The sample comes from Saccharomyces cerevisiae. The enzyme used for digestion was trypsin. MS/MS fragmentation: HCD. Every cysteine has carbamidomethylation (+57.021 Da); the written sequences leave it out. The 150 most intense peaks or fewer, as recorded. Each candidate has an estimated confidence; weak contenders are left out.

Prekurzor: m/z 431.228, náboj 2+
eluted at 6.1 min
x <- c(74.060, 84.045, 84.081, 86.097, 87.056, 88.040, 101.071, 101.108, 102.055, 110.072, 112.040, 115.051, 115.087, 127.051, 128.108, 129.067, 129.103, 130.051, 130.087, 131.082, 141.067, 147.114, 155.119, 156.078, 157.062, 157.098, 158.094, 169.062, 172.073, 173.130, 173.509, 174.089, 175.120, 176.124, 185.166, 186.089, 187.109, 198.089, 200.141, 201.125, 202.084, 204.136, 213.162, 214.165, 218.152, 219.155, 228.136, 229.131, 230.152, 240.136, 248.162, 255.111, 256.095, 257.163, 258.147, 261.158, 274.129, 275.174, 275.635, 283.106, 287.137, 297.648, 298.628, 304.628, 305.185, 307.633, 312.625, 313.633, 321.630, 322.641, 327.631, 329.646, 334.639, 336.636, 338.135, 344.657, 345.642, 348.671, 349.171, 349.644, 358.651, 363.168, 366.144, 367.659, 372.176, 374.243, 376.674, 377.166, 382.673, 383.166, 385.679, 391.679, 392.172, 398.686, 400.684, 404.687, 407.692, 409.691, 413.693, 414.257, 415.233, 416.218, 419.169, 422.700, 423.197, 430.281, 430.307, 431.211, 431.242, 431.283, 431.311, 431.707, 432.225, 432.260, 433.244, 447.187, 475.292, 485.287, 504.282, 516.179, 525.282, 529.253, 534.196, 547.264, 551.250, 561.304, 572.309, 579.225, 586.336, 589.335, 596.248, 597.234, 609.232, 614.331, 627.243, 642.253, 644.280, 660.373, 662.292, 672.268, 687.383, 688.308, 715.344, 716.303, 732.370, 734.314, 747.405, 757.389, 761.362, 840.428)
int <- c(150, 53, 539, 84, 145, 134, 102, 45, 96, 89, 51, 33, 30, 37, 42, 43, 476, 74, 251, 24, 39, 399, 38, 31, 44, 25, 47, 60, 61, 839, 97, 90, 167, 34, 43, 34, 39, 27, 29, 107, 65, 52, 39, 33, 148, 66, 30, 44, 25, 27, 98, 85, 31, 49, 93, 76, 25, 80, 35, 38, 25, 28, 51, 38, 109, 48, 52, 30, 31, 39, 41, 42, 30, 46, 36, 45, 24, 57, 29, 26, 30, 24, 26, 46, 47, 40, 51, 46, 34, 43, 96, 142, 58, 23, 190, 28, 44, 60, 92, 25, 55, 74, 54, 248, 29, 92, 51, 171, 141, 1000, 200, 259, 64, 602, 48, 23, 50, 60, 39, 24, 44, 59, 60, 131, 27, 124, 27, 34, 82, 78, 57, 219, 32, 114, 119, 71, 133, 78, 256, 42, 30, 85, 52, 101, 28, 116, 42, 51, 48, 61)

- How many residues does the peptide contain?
  Residues: 8.

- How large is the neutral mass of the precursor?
  860.441 Da, calculated as (m/z − 1.00728) × 2.

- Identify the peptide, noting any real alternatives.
  NSANTVQK
Posterior probability: 99%
Other possibilities: none in contention

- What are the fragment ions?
  147.11 (y1) | 275.17 (y2) | 374.24 (y3) | 475.29 (y4) | 589.34 (y5) | 660.37 (y6) | 747.41 (y7) | 202.08 (b2) | 715.34 (b7) | 129.10 (y1-H2O) | 130.09 (y1-NH3) | 257.16 (y2-H2O) | 258.15 (y2-NH3) | 572.31 (y5-NH3) | 255.11 (b3-H2O) | 256.10 (b3-NH3) | 87.06 (a1) | 174.09 (a2) | 74.06 (imm. T) | 84.05 (imm. Q-NH3) | 84.08 (imm. K-NH3) | 101.07 (imm. Q) | 101.11 (imm. K)

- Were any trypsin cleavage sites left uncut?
  Zero missed sites.

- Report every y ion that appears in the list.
  y1, y2, y3, y4, y5, y6 and y7.